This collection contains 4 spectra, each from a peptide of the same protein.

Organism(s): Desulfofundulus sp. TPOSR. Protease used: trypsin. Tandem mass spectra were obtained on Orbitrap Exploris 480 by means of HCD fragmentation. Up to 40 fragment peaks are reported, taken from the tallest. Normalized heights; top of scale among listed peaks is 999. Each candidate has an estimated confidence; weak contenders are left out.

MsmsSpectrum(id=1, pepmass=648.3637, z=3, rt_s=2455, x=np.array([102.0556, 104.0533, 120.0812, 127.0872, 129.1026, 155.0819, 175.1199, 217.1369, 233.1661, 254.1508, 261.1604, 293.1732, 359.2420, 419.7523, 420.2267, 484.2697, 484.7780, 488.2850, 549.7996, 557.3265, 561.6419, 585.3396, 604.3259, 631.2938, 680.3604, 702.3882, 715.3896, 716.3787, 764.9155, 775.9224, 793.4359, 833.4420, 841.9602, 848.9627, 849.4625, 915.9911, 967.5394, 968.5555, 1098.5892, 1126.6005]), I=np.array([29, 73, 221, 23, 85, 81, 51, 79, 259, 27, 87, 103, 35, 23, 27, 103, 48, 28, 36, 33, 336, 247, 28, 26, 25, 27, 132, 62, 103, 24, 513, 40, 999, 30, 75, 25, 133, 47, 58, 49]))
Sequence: IFPGVFRPLAEMPEALR - strong, 90%
Fragment matches:
102.0556 → Imm-E
104.0533 → Imm-M
120.0812 → Imm-F
127.0872 → internal PG-CO
155.0819 → internal PG
175.1199 → y1
233.1661 → a2
254.1508 → internal PGV
261.1604 → b2
293.1732 → y5^2
359.2420 → y3
488.2850 → y4
557.3265 → internal PGVFR
561.6419 → y15^3
585.3396 → y5
715.3896 → y12^2
716.3787 → y6
764.9155 → y13^2
793.4359 → y14^2
833.4420 → y15-NH3^2
841.9602 → y15^2
1126.6005 → y10

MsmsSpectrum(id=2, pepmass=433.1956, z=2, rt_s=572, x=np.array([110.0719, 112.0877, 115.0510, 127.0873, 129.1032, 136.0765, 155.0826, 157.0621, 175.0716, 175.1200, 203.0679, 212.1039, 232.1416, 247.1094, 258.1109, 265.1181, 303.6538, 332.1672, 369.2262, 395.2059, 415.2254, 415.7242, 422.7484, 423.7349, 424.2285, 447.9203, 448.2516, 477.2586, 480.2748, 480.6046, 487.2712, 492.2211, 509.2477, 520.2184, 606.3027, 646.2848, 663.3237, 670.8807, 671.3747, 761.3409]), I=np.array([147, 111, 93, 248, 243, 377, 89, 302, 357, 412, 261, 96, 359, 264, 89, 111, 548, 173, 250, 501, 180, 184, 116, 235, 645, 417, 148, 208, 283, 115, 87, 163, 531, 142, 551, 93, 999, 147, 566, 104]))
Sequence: SDGPNYGR - very strong, 99%
Fragment matches:
112.0877 → Imm-R-NH3
127.0873 → internal GP-CO
136.0765 → Imm-Y
155.0826 → internal GP
175.0716 → a2
175.1200 → y1
203.0679 → b2
212.1039 → internal PN
232.1416 → y2
303.6538 → y5^2
332.1672 → y6^2
395.2059 → y3
492.2211 → y4-NH3
509.2477 → y4
606.3027 → y5
663.3237 → y6

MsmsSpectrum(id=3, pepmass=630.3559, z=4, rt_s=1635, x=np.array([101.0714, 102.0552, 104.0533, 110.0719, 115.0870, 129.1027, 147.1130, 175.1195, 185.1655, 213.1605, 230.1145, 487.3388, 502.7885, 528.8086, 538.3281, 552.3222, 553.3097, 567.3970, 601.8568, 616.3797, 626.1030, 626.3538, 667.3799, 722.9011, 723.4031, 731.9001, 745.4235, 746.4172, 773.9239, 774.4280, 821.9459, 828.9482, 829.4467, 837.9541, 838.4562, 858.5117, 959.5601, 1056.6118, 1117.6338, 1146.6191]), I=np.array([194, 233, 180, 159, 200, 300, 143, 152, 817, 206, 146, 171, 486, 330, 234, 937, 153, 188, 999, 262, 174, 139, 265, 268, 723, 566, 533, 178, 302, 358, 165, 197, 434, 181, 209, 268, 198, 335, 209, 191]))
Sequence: RVIVVHGDQVVMEPTLEEALKR - very strong, 99%
Fragment matches:
101.0714 → Imm-Q
102.0552 → Imm-E
104.0533 → Imm-M
110.0719 → Imm-H
175.1195 → y1
185.1655 → internal VI-CO
213.1605 → internal VI
487.3388 → y4
502.7885 → b9^2
528.8086 → y9^2
552.3222 → b10^2
567.3970 → b5
601.8568 → b11^2
616.3797 → y5
626.1030 → precursor-NH3^4
626.3538 → precursor-NH3^4 M+1
667.3799 → b12^2
722.9011 → b13-H2O^2
731.9001 → b13^2
745.4235 → y6
821.9459 → y14^2
858.5117 → y7
959.5601 → y8
1056.6118 → y9

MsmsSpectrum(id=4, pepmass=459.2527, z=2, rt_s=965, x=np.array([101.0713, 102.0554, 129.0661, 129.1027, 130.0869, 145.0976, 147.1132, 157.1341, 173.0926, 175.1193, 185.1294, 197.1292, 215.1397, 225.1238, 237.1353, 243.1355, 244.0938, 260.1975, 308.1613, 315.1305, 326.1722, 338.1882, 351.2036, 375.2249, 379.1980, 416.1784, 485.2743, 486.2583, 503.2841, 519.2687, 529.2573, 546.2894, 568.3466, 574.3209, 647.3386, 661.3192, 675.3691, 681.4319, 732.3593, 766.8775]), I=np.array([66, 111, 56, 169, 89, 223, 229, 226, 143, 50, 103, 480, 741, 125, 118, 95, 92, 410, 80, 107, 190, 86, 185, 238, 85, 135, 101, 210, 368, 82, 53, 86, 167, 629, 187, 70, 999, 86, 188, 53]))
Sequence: ELTAQDLK - very strong, 99%
Fragment matches:
101.0713 → Imm-Q
102.0554 → a1
129.1027 → y1-H2O
130.0869 → y1-NH3
145.0976 → internal TA-CO
147.1132 → y1
173.0926 → internal TA
215.1397 → a2
225.1238 → b2-H2O
243.1355 → b2
244.0938 → internal QD
260.1975 → y2
315.1305 → internal AQD
326.1722 → b3-H2O
338.1882 → y6^2
375.2249 → y3
416.1784 → internal TAQD
485.2743 → y4-H2O
486.2583 → y4-NH3
503.2841 → y4
574.3209 → y5
675.3691 → y6

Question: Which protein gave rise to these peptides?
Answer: UPF0182 protein SAMN02745219_00897 (SAMN02745219_00897, A0A1M6DFG6, Desulfofundulus thermosubterraneus).

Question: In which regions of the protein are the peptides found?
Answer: ELTAQDLK (347-354), IFPGVFRPLAEMPEALR (633-649), SDGPNYGR (737-744), RVIVVHGDQVVMEPTLEEALKR (820-841).

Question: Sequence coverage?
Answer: They cover 55 of 912 residues (6%).